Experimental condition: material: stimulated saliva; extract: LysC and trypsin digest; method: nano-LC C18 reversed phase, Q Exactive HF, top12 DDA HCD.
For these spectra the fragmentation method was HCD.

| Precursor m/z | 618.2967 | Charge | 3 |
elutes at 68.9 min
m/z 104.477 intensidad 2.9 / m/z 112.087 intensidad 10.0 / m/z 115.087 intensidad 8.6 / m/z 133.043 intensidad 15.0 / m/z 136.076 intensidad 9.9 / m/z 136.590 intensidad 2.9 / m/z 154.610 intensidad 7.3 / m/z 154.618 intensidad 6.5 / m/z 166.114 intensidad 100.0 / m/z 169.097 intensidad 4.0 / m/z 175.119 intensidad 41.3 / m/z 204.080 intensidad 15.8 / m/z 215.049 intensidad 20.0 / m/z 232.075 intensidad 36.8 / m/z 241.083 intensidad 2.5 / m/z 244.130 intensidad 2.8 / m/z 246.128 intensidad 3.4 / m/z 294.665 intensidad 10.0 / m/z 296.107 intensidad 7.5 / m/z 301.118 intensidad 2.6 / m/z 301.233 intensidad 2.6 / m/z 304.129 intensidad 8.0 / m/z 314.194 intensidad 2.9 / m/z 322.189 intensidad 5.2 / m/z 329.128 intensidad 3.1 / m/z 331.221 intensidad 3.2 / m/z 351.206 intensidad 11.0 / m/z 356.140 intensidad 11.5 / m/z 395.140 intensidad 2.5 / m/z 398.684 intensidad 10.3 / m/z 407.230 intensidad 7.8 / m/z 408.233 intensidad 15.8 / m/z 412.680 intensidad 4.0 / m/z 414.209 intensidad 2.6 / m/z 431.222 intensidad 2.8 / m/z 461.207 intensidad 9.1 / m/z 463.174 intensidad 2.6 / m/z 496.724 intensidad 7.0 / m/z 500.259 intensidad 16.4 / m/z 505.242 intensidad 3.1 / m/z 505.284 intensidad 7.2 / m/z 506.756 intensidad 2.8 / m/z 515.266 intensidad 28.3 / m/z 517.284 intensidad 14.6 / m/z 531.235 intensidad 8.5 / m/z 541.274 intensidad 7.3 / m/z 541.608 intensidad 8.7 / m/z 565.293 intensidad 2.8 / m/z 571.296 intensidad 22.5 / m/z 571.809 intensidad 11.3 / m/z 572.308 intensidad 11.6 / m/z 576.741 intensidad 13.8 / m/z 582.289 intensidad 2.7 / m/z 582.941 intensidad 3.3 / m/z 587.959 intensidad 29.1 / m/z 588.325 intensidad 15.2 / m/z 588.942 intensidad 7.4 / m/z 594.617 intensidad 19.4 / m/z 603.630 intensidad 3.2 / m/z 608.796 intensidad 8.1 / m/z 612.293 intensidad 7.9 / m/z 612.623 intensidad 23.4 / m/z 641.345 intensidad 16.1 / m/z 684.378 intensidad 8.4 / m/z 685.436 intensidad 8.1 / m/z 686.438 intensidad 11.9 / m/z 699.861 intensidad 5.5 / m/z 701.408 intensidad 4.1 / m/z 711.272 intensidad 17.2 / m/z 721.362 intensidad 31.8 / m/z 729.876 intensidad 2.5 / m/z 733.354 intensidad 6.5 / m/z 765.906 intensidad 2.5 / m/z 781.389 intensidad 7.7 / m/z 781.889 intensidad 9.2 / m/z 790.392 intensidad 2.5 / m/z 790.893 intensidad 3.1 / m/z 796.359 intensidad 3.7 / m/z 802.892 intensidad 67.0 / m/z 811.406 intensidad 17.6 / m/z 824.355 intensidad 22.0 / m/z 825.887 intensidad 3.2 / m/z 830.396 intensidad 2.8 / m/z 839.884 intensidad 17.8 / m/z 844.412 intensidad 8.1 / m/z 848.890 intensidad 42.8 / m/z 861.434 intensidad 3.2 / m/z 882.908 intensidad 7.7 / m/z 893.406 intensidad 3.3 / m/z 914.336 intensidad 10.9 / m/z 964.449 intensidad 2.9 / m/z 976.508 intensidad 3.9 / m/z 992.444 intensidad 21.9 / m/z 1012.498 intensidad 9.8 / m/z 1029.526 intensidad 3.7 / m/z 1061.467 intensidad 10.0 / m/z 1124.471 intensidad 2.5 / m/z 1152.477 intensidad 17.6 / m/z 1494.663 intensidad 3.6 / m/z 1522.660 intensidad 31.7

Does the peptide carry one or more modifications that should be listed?
Yes, it has carbamidomethylation on C2, carbamidomethylation on C4 and carbamidomethylation on C9.

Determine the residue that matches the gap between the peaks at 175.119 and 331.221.
The distance between the peaks is 156.102, which fits the residue mass of arginine (R), 156.101.

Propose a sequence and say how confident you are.
AC(+57.02)YC(+57.02)RIPAC(+57.02)IAGERR
Confidence: firm, 99%

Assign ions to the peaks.
112.087 → immonium R-NH3
133.043 → immonium C(cam)
136.076 → immonium Y
166.114 → y2++
169.097 → internal PA
175.119 → y1+
204.080 → a2+
232.075 → b2+
294.665 → y5++
314.194 → y2-NH3+
329.128 → internal PAC(+57.02)
331.221 → y2+
351.206 → y6++
356.140 → b5++
395.140 → b3+
412.680 → b6++
414.209 → internal AGER
431.222 → y7++
461.207 → b7++
496.724 → b8++
500.259 → y4-NH3+
506.756 → y9-NH3++
515.266 → y9++
517.284 → y4+
541.274 → y13+++
541.608 → y13+++ M+1
571.296 → y5-NH3+
571.809 → y10++
572.308 → y10++ M+1
576.741 → b9++
588.325 → y5+
594.617 → y14+++
612.293 → precursor-H2O+++
612.623 → precursor-NH3+++
641.345 → y11-NH3++
684.378 → y6-NH3+
701.408 → y6+
711.272 → b5+
721.362 → y12-NH3++
729.876 → y12++
796.359 → a6+
802.892 → y13-NH3++
811.406 → y13++
824.355 → b6+
839.884 → b14++
844.412 → y7-NH3+
861.434 → y7+
882.908 → y14-NH3++
964.449 → a8+
992.444 → b8+
1012.498 → y9-NH3+
1029.526 → y9+
1152.477 → b9+
1494.663 → a13+
1522.660 → b13+